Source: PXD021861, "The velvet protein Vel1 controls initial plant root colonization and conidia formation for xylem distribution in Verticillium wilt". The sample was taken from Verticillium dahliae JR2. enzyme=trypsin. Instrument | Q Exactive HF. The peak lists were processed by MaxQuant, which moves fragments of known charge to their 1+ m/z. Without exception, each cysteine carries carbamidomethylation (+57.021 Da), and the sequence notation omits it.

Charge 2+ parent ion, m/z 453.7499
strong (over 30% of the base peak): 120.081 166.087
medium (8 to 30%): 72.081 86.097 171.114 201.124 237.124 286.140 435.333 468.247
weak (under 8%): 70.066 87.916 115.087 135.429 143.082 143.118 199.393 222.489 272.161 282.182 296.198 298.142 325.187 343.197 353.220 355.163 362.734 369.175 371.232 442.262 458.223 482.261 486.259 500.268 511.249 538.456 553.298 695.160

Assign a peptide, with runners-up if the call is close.
VADLSLAAF
Estimated confidence: confident

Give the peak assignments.
y1+ at 166.087; y2+ at 237.124; b2+ at 171.114; b3+ at 286.140; b5+ at 486.259; b5-H2O+ at 468.247; a2+ at 143.118; internal AA-CO at 115.087; internal AA at 143.082; internal LS at 201.124; internal SLA at 272.161; internal SLAA at 343.197; imm. V at 72.081; imm. L/I at 86.097; imm. F at 120.081

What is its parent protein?
Adenosylhomocysteinase (BJF96_g5168, A0A2J8F7L7), residues 10 to 18.

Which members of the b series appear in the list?
b2, b3 and b5.

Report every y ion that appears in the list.
y1 and y2.